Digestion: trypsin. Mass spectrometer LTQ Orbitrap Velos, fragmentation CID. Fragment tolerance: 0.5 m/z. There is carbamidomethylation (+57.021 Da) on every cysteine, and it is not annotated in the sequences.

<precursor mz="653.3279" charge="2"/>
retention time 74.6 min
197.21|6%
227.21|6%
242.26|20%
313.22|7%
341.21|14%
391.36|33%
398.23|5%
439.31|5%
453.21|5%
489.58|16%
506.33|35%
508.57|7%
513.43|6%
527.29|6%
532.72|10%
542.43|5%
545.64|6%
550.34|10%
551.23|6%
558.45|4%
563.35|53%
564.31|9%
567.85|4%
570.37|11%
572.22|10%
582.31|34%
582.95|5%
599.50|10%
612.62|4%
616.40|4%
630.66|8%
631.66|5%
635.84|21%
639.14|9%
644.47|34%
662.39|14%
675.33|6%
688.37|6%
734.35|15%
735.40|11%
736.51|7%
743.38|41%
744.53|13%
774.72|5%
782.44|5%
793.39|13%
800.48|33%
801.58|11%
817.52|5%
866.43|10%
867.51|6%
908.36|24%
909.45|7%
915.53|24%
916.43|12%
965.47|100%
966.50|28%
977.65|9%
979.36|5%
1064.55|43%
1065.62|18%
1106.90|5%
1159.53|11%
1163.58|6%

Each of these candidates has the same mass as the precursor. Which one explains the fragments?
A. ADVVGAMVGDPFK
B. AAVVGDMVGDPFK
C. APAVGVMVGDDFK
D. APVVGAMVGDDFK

B, i.e. AAVVGDMVGDPFK.

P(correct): 0.99
Fragment assignments: 965.47 y9, 563.35 y5, 1064.55 y10, 743.38 b8, 506.33 y4, 644.47 parent-18(2+), 582.31 y11(2+), 391.36 y3, 800.48 b9, 966.50 y9 isotope, 908.36 y8, 915.53 b10, 242.26 b3, 1065.62 y10 isotope, 662.39 y6, 341.21 b4, 793.39 y7, 744.53 b8 isotope, 916.43 b10 isotope, 1159.53 b12, 801.58 b9 isotope, 532.72 y10(2+), 564.31 y5 isotope, 313.22 a4, 909.45 y8 isotope, 513.43 b6, 1163.58 y11, 398.23 b5, 782.44 b9-18, 616.40 a7